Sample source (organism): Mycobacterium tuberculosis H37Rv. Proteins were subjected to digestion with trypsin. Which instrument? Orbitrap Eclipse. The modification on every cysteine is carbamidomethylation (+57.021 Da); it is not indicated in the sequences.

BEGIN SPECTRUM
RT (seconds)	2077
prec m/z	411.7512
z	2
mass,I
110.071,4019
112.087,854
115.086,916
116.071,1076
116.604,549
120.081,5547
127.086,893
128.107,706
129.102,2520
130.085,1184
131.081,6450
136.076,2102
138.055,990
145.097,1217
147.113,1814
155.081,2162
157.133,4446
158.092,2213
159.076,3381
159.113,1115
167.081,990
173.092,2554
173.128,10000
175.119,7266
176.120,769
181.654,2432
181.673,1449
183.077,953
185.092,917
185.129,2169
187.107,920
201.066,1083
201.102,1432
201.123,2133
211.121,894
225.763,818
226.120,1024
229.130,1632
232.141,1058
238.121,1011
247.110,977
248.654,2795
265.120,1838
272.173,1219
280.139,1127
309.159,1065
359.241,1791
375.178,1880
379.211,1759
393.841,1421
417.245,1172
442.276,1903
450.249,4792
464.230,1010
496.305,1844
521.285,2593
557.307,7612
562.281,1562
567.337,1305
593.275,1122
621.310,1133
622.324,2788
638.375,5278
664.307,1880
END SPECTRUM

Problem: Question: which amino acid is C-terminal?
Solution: It is arginine (R).

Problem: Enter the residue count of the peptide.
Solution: Peptide length = 8 residues.

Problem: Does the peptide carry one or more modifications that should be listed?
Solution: Modifications to report: none.

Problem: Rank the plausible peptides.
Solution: ALAAHLAR
Estimated confidence: 98%

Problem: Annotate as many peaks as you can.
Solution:
175.119	y1+
638.375	y6+
157.133	a2+
110.071	immonium H
248.654	y4++
158.092	y1-NH3+
185.129	b2+
496.305	y4+
359.241	y3+
229.130	y2-NH3+
567.337	y5+
280.139	internal-AAH
112.087	immonium R-NH3
176.120	y1+ isotope

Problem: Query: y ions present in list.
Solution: y1, y3, y4, y5 and y6.

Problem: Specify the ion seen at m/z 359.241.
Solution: m/z 359.241 is assigned as y3+, that is, the last 3 residues (LAR), charge 1+.

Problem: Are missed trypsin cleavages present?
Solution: Zero missed sites.